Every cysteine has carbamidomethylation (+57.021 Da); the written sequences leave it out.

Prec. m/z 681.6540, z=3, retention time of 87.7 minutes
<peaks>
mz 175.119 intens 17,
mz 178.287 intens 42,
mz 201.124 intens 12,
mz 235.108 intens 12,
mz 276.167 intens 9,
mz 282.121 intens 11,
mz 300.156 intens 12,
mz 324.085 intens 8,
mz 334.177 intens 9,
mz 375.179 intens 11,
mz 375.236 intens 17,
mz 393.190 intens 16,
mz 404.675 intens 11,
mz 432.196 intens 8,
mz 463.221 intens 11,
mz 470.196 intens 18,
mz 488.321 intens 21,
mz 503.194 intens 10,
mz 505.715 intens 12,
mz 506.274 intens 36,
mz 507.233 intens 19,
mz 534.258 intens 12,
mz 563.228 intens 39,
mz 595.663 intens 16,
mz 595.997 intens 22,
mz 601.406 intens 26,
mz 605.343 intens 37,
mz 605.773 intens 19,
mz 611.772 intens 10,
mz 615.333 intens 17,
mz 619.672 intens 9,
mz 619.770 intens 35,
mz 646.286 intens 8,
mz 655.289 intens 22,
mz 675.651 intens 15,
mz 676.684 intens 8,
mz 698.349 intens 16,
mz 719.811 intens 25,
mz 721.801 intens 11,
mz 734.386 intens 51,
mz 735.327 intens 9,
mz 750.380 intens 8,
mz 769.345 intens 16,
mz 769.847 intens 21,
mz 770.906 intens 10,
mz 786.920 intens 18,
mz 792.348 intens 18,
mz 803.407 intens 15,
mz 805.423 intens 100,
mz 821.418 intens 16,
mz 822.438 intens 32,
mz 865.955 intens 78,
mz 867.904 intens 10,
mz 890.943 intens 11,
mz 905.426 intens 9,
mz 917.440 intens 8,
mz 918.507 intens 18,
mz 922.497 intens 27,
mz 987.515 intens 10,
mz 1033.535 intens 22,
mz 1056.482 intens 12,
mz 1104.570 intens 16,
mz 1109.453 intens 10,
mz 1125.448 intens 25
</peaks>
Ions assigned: 175.119 y1 +R, 393.190 y2 +W(diox), 506.274 y3 +L, 605.343 y4 +V, 734.386 y5 +E, 805.423 y6 +A, 918.507 y7 +I, 1033.535 y8 +D, 1104.570 y9 +A, 282.121 b3 +SGH, 507.233 b6 +PGA, 735.327 b8 +PM, 792.348 b9 +G, 470.196 b10^2 +M(ox), 505.715 b11^2 +A, 1125.448 b12 +D, 563.228 b12^2, 619.770 b13^2 +I, 655.289 b14^2 +A, 719.811 b15^2 +E, 769.345 b16^2 +V, 375.179 y2-H2O, 646.286 b14-H2O^2, 675.651 p-H2O^3, 300.156 internal ADI, 769.847 b16^2 13C
Rank 1: SGHPGAPMGM(ox)ADIAEVLW(diox)R (probable)
Mods: oxidation on M10 and dioxidation on W18
Monoisotopic mass: 2041.9350 Da
Error: +2.5 ppm
Matched intensity: 51%
Backbone bonds with an ion: 13 of 18
Source protein: Transketolase 1 (tktA, P27302)
Protein's organism: Escherichia coli
Measured neutral mass: 2041.940 Da

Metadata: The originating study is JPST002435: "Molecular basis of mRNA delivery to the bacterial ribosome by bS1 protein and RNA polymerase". Sampled organism(s): Escherichia coli. Recorded for this sample: fraction: peptide SEC fraction 10. Digestion enzyme: trypsin. The mass spectrometer used was Orbitrap Fusion Lumos, with HCD as the fragmentation method.